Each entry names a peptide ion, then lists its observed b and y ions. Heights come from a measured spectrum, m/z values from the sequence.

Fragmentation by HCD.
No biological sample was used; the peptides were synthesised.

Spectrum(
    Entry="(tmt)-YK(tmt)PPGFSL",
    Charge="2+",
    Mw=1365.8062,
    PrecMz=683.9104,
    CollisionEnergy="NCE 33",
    peakList={1148.687: (2, "b(6)"), 1001.618: (1, "b(5)"), 974.587: (11, "y(7)"), 750.491: (39, "b(2)"), 618.363: (66, "b(7)²⁺"), 617.329: (100, "y(6)"), 574.847: (73, "b(6)²⁺"), 520.277: (10, "y(5)"), 501.313: (39, "b(5)²⁺"), 472.802: (1, "b(4)²⁺"), 393.234: (25, "b(1)"), 366.202: (1, "y(3)"), 219.134: (10, "y(2)"), 132.102: (2, "y(1)")}
)

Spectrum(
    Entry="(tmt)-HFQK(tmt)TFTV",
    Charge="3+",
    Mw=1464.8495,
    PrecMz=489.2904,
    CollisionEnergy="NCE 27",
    peakList={824.508: (13, "y(5)"), 674.893: (33, "b(7)²⁺"), 624.369: (100, "b(6)²⁺"), 550.834: (76, "b(5)²⁺"), 514.298: (8, "b(2)"), 500.311: (62, "b(4)²⁺"), 367.229: (33, "b(1)"), 366.202: (5, "y(3)"), 321.682: (19, "b(3)²⁺"), 219.134: (56, "y(2)"), 118.086: (11, "y(1)"), 110.071: (9, "immonium H")}
)

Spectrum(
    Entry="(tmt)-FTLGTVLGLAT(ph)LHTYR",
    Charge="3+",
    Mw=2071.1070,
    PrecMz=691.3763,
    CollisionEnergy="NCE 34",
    peakList={1131.698: (8, "b(9)"), 1111.530: (13, "y(9)"), 1018.613: (60, "b(8)"), 961.592: (22, "b(7)"), 941.424: (8, "y(7)"), 848.508: (100, "b(6)"), 749.440: (97, "b(5)"), 689.373: (31, "y(5)"), 648.392: (24, "b(4)"), 612.810: (9, "y(10)²⁺"), 591.370: (17, "b(3)"), 576.289: (57, "y(4)"), 556.268: (13, "y(9)²⁺"), 527.758: (6, "y(8)²⁺"), 478.286: (10, "b(2)"), 439.230: (26, "y(3)"), 377.239: (6, "b(1)"), 345.190: (9, "y(5)²⁺"), 338.182: (8, "y(2)"), 288.648: (12, "y(4)²⁺"), 175.119: (14, "y(1)")}
)

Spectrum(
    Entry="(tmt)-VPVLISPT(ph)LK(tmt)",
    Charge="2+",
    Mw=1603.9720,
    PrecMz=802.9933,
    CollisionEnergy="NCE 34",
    peakList={1276.748: (5, "y(9)"), 967.543: (2, "y(6)"), 854.459: (2, "y(5)"), 838.560: (10, "b(6)"), 767.427: (3, "y(4)"), 751.528: (16, "b(5)"), 638.444: (18, "b(4)"), 525.360: (9, "b(3)"), 489.360: (22, "y(2)"), 426.291: (5, "b(2)"), 376.276: (35, "y(1)"), 329.239: (100, "b(1)")}
)

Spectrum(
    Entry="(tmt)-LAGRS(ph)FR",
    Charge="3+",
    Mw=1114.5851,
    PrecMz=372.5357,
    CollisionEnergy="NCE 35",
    peakList={489.186: (2, "y(3)"), 471.313: (31, "b(3)"), 414.291: (38, "b(2)"), 397.710: (9, "b(5)²⁺"), 387.176: (4, "y(6)²⁺"), 351.658: (2, "y(5)²⁺"), 343.254: (98, "b(1)"), 322.187: (55, "y(2)"), 314.211: (46, "b(4)²⁺"), 175.119: (100, "y(1)")}
)

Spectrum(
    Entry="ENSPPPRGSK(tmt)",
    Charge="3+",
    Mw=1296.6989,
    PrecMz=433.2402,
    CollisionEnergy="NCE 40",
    peakList={527.814: (13, "y(8)²⁺"), 520.329: (20, "y(3)"), 484.298: (37, "y(7)²⁺"), 463.308: (3, "y(2)"), 435.772: (100, "y(6)²⁺"), 387.245: (29, "y(5)²⁺"), 376.276: (10, "y(1)"), 338.719: (8, "y(4)²⁺"), 244.093: (4, "b(2)")}
)

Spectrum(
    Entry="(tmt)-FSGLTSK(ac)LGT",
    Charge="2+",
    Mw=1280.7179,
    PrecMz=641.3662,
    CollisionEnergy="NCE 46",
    peakList={992.561: (4, "b(7)"), 822.456: (46, "b(6)"), 761.440: (2, "y(7)"), 735.424: (65, "b(5)"), 634.376: (100, "b(4)"), 521.292: (100, "b(3)"), 464.271: (39, "b(2)"), 377.239: (57, "b(1)"), 290.171: (1, "y(3)"), 177.087: (9, "y(2)"), 120.066: (16, "y(1)")}
)

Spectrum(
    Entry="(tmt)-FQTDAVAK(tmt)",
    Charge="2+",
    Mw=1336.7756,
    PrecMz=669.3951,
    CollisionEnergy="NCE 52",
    peakList={891.477: (3, "b(6)"), 792.409: (20, "b(5)"), 732.445: (2, "y(5)"), 721.372: (99, "b(4)"), 617.418: (11, "y(4)"), 606.345: (10, "b(3)"), 546.381: (11, "y(3)"), 505.297: (41, "b(2)"), 447.313: (49, "y(2)"), 377.239: (100, "b(1)"), 376.276: (55, "y(1)")}
)

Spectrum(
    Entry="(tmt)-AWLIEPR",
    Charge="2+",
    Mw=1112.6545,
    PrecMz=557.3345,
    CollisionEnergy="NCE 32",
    peakList={939.550: (2, "b(6)"), 842.497: (69, "b(5)"), 813.462: (8, "y(6)"), 713.455: (20, "b(4)"), 627.382: (3, "y(5)"), 600.371: (18, "b(3)"), 514.298: (2, "y(4)"), 487.287: (10, "b(2)"), 301.207: (10, "b(1)"), 272.172: (100, "y(2)"), 175.119: (7, "y(1)")}
)

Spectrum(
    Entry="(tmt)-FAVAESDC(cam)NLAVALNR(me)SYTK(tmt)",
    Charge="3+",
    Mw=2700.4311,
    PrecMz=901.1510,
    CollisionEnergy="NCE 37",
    peakList={1506.746: (4, "b(12)"), 1407.678: (7, "b(11)"), 1365.805: (12, "y(10)"), 1336.641: (6, "b(10)"), 1294.768: (9, "y(9)"), 1223.556: (18, "b(9)"), 1195.700: (16, "y(8)"), 1163.589: (31, "b(19)²⁺"), 1163.107: (24, "y(19)²⁺"), 1127.589: (20, "y(18)²⁺"), 1124.662: (6, "y(7)"), 1109.513: (9, "b(8)"), 1078.054: (35, "y(17)²⁺"), 1042.536: (18, "y(16)²⁺"), 1011.578: (6, "y(6)"), 978.015: (23, "y(15)²⁺"), 949.483: (35, "b(7)"), 934.499: (7, "y(14)²⁺"), 876.985: (40, "y(13)²⁺"), 834.456: (13, "b(6)"), 796.970: (4, "y(12)²⁺"), 747.424: (46, "b(5)"), 739.948: (9, "y(11)²⁺"), 727.419: (36, "y(4)"), 683.406: (11, "y(10)²⁺"), 647.888: (5, "y(9)²⁺"), 640.387: (19, "y(3)"), 618.381: (49, "b(4)"), 598.353: (9, "y(8)²⁺"), 562.835: (3, "y(7)²⁺"), 547.344: (83, "b(3)"), 506.293: (4, "y(6)²⁺"), 477.323: (23, "y(2)"), 449.271: (19, "y(5)²⁺"), 448.276: (100, "b(2)"), 377.239: (70, "b(1)"), 376.276: (32, "y(1)")}
)

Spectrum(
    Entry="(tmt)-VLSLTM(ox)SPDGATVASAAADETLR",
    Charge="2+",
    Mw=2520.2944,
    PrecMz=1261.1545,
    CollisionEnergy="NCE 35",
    peakList={1879.870: (5, "y(19)"), 1778.823: (4, "y(18)"), 1631.787: (25, "y(17)"), 1544.755: (64, "y(16)"), 1447.702: (5, "y(15)"), 1332.675: (100, "y(14)"), 1317.692: (4, "b(11)"), 1275.654: (5, "y(13)"), 1204.617: (13, "y(12)"), 1189.634: (9, "b(9)"), 1103.569: (11, "y(11)"), 1004.501: (24, "y(10)"), 977.554: (13, "b(7)"), 933.464: (16, "y(9)"), 890.522: (9, "b(6)"), 846.432: (11, "y(8)"), 775.394: (13, "y(7)"), 772.881: (2, "y(16)²⁺"), 743.486: (47, "b(5)"), 704.357: (7, "y(6)"), 642.439: (38, "b(4)"), 633.320: (5, "y(5)"), 529.355: (56, "b(3)"), 518.293: (51, "y(4)"), 442.323: (47, "b(2)"), 389.251: (11, "y(3)"), 329.239: (55, "b(1)"), 288.203: (5, "y(2)"), 175.119: (22, "y(1)")}
)

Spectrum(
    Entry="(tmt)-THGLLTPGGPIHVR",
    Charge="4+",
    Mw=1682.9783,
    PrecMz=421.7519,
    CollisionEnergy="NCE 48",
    peakList={832.479: (4, "y(8)"), 751.466: (4, "b(5)"), 735.426: (27, "y(7)"), 678.405: (8, "y(6)"), 638.382: (22, "b(4)"), 637.377: (2, "b(11)²⁺"), 621.383: (8, "y(5)"), 525.298: (78, "b(3)"), 524.330: (16, "y(4)"), 468.277: (24, "b(2)"), 426.761: (1, "b(6)²⁺"), 416.743: (1, "y(8)²⁺"), 411.246: (44, "y(3)"), 376.237: (3, "b(5)²⁺"), 368.217: (1, "y(7)²⁺"), 339.706: (3, "y(6)²⁺"), 331.218: (39, "b(1)"), 319.695: (21, "b(4)²⁺"), 311.195: (5, "y(5)²⁺"), 274.187: (28, "y(2)"), 263.153: (65, "b(3)²⁺"), 234.642: (100, "b(2)²⁺"), 206.127: (9, "y(3)²⁺"), 175.119: (51, "y(1)")}
)

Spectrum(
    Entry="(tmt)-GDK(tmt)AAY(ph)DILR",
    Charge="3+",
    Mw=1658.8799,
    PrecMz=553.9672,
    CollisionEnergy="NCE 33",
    peakList={901.418: (4, "y(7)"), 830.381: (3, "y(6)"), 743.391: (31, "b(9)²⁺"), 687.355: (25, "y(9)²⁺"), 686.849: (40, "b(8)²⁺"), 630.307: (100, "b(7)²⁺"), 629.842: (28, "y(8)²⁺"), 572.794: (6, "b(6)²⁺"), 516.314: (1, "y(4)"), 451.279: (8, "b(5)²⁺"), 415.760: (8, "b(4)²⁺"), 402.219: (19, "b(2)"), 401.287: (41, "y(3)"), 380.242: (9, "b(3)²⁺"), 288.203: (9, "y(2)"), 287.192: (2, "b(1)"), 175.119: (44, "y(1)")}
)

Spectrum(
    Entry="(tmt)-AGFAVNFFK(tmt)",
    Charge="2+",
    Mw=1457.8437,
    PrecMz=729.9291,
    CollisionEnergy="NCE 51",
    peakList={789.446: (7, "b(6)"), 784.456: (1, "y(4)"), 675.403: (10, "b(5)"), 670.413: (3, "y(3)"), 576.334: (49, "b(4)"), 523.344: (9, "y(2)"), 505.297: (92, "b(3)"), 376.276: (25, "y(1)"), 358.229: (100, "b(2)"), 301.207: (65, "b(1)")}
)